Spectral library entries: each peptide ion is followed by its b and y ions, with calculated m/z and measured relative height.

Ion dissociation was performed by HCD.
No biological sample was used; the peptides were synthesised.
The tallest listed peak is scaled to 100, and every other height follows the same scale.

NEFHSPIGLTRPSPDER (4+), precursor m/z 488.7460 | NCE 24
175.1190	1	y1
244.0928	3	b2
304.1616	11	y2
357.5245	2	y9+++
376.5316	2	y10+++
446.5772	4	y12+++
479.2411	12	y8++
521.2742	3	y14+++
535.7831	7	y9++
564.2938	100	y10++
570.2971	17	y15+++
613.3112	4	y16+++
615.2521	2	b5
620.8359	4	y11++
669.3622	6	y12++
700.3260	1	y6
712.8782	7	y13++
882.4105	1	b8

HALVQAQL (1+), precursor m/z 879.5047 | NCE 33
209.1033	100	b2
260.1605	4	y2
322.1874	72	b3
331.1976	5	y3
421.2558	69	b4
459.2562	5	y4
549.3143	50	b5
620.3515	37	b6
748.4100	20	b7

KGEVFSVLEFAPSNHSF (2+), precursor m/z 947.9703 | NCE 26
186.1237	3	b2
253.1183	2	y2
315.1663	8	b3
390.1772	21	y3
414.2347	19	b4
504.2201	6	y4
561.3031	21	b5
591.2521	4	y5
648.3351	10	b6
688.3049	100	y6
747.4036	31	b7
759.3420	39	y7
821.9149	66	b15++
860.4876	24	b8
865.4308	70	b16++
883.9229	2	y16++
906.4105	25	y8
989.5302	23	b9
1035.4530	20	y9
1136.5986	20	b10
1148.5371	22	y10
1207.6357	45	b11
1247.6055	4	y11
1334.6376	4	y12

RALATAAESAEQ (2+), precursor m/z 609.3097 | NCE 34
147.0764	100	y1
228.1455	2	b2
276.1190	15	y2
292.6794	6	b6++
328.1979	15	b7++
341.2296	3	b3
347.1561	4	y3
392.7192	8	b8++
412.2667	7	b4
434.1881	3	y4
436.2352	6	b9++
513.3143	10	b5
584.3515	33	b6
655.3886	36	b7
784.4312	45	b8
871.4632	25	b9
942.5003	39	b10
1071.5430	52	b11